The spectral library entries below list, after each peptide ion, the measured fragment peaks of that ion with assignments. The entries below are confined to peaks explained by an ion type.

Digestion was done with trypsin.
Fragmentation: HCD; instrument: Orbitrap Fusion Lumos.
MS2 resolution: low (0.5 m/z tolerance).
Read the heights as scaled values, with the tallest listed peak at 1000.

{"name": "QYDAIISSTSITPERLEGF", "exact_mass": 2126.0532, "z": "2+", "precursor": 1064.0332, "mz": [1423.79, 1536.88, 1424.72, 847.51, 1537.85, 1055.24, 461.20, 478.24, 948.52, 1148.68, 390.20, 1336.71, 1337.65, 1249.64, 1649.90, 591.33, 460.24, 1250.70, 848.45, 574.21, 1650.82, 1149.60, 573.31, 407.17, 1061.63, 563.28, 1836.09, 949.49, 292.26, 621.37, 264.14, 479.22, 704.41, 1837.09, 1720.91, 389.22, 1518.78, 676.44, 450.21], "intensity": [1000, 664, 550, 389, 367, 366, 336, 326, 321, 280, 268, 240, 194, 184, 183, 176, 168, 157, 143, 133, 130, 126, 123, 117, 116, 109, 108, 100, 89, 88, 83, 81, 79, 67, 62, 59, 54, 51, 49], "ann": ["y13", "y14", "y13 13C", "y7", "y14 13C", "p-H2O++", "b4-NH3", "b4", "y8", "y10", "b3-NH3", "y12", "y12 13C", "y11", "y15", "b5", "b4-H2O", "y11 13C", "y7 13C", "b5-NH3", "y15 13C", "y10 13C", "b5-H2O", "b3", "y9", "a5", "y17", "y8 13C", "b2", "y5", "a2", "b4 13C", "b6", "y17 13C", "y16", "b3-H2O", "y14-H2O", "a6", "a4"]}
Certainty: 0.99

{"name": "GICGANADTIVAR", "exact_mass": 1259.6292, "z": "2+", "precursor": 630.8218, "mz": [1090.57, 859.57, 674.49, 745.50, 1091.54, 987.61, 559.44, 860.51, 171.11, 930.58, 988.65, 746.44, 675.48, 345.26, 458.35, 246.21, 374.26, 274.15, 560.39, 842.53, 499.27, 931.57, 331.15, 175.14, 1073.54, 402.26, 1074.58, 656.42, 843.48, 970.57, 229.18, 570.27, 587.29, 913.57, 727.52, 500.31, 1072.52, 542.37, 328.22, 384.23, 459.35, 403.20], "intensity": [1000, 778, 592, 591, 524, 458, 438, 272, 214, 211, 203, 193, 167, 162, 124, 102, 99, 99, 94, 88, 86, 83, 82, 81, 74, 61, 41, 38, 36, 34, 34, 34, 33, 29, 27, 26, 25, 25, 25, 24, 24, 21], "ann": ["y11", "y8", "y6", "y7", "y11 13C", "y10", "y5", "y8 13C", "b2", "y9", "y10 13C", "y7 13C", "y6 13C", "y3", "y4", "y2 or a3", "a5", "b3", "y5 13C", "y8-NH3", "b6-NH3", "y9 13C", "b4", "y1", "y11-NH3", "b5", "y11-NH3 13C", "y6-H2O", "y8-NH3 13C", "y10-NH3", "y2-NH3", "b7-NH3", "b7", "y9-NH3", "y7-H2O", "b6-NH3 13C", "y11-H2O", "y5-NH3", "y3-NH3", "b5-H2O", "y4 13C", "b5 13C"]}
Certainty: 0.99